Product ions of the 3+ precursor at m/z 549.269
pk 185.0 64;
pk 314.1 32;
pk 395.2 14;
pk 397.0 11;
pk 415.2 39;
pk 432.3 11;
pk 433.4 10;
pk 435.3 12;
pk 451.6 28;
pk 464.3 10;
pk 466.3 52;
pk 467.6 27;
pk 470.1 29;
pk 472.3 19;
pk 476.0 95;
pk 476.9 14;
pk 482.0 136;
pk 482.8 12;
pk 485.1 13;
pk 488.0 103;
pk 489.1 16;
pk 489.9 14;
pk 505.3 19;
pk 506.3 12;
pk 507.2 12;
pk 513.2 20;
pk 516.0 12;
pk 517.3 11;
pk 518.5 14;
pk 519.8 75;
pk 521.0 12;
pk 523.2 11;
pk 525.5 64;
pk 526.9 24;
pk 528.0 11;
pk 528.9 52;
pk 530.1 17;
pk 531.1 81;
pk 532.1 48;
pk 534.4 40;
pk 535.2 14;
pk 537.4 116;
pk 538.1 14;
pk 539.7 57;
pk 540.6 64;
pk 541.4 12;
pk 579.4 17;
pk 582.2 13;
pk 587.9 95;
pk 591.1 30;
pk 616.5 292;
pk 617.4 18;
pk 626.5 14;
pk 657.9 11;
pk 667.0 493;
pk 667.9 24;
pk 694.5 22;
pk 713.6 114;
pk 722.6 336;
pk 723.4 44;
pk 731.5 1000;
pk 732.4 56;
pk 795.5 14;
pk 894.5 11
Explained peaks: b2 = 185.0, b3 = 314.1, b4 = 415.2, y8^2 = 451.6, y4 = 466.3, y14-H2O^3 = 482.0, y14^3 = 488.0, a6 = 531.1, b11^2 = 534.4, y11^2 = 587.9, b12^2 = 591.1, y12^2 or b7 = 616.5, y13^2 = 667.0, y6 = 694.5, y14-H2O^2 = 722.6, y14^2 = 731.5
Top hit: ALETGSGQHADIAYGR
Match confidence: 0.99
Other possibilities: -
Modified residues: none
Bond coverage: 8 of 15

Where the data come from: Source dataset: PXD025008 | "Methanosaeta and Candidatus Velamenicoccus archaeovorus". The sample: run type: fraction series; organism: Methanosaeta and Candidatus Velamenicoccus archaeovorus (enrichment culture); material: cells; medium: methanogenic medium with limonene as carbon source; fraction: gel slice 01. Cleaved with trypsin. Mass spectrometer LTQ Orbitrap Velos, fragmentation CID. Low-resolution MS/MS; allow 0.5 m/z on fragment masses.